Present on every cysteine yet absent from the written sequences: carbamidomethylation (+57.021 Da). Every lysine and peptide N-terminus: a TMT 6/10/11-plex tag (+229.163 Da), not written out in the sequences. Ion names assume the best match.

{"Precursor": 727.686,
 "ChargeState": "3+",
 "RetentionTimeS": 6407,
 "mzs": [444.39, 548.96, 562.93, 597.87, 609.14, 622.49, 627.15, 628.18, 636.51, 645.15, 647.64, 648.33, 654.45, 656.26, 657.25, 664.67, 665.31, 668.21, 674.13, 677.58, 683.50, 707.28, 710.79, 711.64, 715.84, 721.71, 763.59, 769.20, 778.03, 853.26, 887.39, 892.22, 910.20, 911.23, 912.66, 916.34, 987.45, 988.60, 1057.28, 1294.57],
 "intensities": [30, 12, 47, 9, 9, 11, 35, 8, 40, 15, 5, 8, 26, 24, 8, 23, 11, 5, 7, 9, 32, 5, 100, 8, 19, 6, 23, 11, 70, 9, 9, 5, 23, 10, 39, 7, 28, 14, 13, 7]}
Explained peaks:
y6: 627.15
y8 +PE: 853.26
y9 +G: 910.20
y10 +F: 1057.28
y11^2+ +H: 597.87
y13^2+ +FA: 707.28
y14^2+ +L: 763.59
b4: 656.26
b6 +LF: 916.34
b7 +A: 987.45
b8^2+ +H: 562.93
b9^2+ +F: 636.51
b10^2+ +G: 664.67
b12^2+ +PE: 778.03
b15^2+ +PGD: 912.66
b16^3+ +H: 654.45
b17^3+ +S: 683.50
y6-H2O: 609.14
y9-H2O: 892.22
precursor-H2O^3+: 721.71
y6 isotope: 628.18
b4 isotope: 657.25
y9 isotope: 911.23
b7 isotope: 988.60
Sequences that fit: {"TPLDLFAHFGPEPGDHSD": 0.99}
Modifications: only the fixed ones
Explained intensity: 66%
Cleavages seen: 11 of 17
Peptide ends: one end was not made by the enzyme
Residues the ladder does not order: T1-D4, P11-E12, P13-D15

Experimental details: Species sampled: Homo sapiens. Experimental condition: strain: HEK293T; material: cells; extract: phosphopeptide enrichment (Fe-NTA); fraction: 1. Proteins were subjected to digestion with trypsin. Acquisition: CID on Orbitrap Fusion Lumos. Fragment m/z values are accurate only to about 0.5.